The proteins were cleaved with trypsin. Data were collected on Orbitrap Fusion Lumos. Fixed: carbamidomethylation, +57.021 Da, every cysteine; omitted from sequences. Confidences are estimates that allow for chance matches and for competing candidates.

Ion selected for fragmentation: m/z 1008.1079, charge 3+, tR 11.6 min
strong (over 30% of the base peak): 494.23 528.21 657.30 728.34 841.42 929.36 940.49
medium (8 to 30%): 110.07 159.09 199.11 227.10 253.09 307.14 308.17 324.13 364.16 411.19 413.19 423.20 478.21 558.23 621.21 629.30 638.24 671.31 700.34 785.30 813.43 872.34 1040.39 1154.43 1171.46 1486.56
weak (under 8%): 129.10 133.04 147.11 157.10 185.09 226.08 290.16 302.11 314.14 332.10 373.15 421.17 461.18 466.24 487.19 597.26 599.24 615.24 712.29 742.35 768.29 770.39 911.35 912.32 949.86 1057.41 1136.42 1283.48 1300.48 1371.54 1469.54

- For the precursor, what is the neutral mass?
  It comes to 3021.302 Da, via (m/z − 1.00728) × 3.

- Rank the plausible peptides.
  * AVHDAYAIVPSPEWDAENQGSFCNGCK: 0.99

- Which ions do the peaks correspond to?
  b7 728.34, b8 841.42, y8 929.36, b6 657.30, b9 940.49, b5 494.23, PEWD internal 528.21, y5 638.24, PE internal 227.10, y10 1171.46, y6 785.30, b4 423.20, y3 364.16, y7 872.34, y4 478.21, imm(W) 159.09, y9-NH3 1040.39, a6 629.30, y10-NH3 1154.43, HD internal 253.09, PSPE internal 411.19, a8 813.43, y5-NH3 621.21, imm(H) 110.07, b3 308.17, y2 307.14, y13 1486.56, HDA internal 324.13, PE-CO internal 199.11, a7 700.34, PS internal 185.09, PEWDA internal 599.24, y8-NH3 912.32, y12 1371.54, PSPEWD internal 712.29, y1 147.11, PS-CO internal 157.10, y9 1057.41, y4-NH3 461.18, CNG internal 332.10, HDAY internal 487.19, a5 466.24, WDA internal 373.15, y11-NH3 1283.48, DAYA internal 421.17, b3-H2O 290.16, imm(C(cam)) 133.04, WD internal 302.11, SPE internal 314.14, y8-H2O 911.35, y1-H2O 129.10, y13-NH3 1469.54, y6-NH3 768.29, PSPEW internal 597.26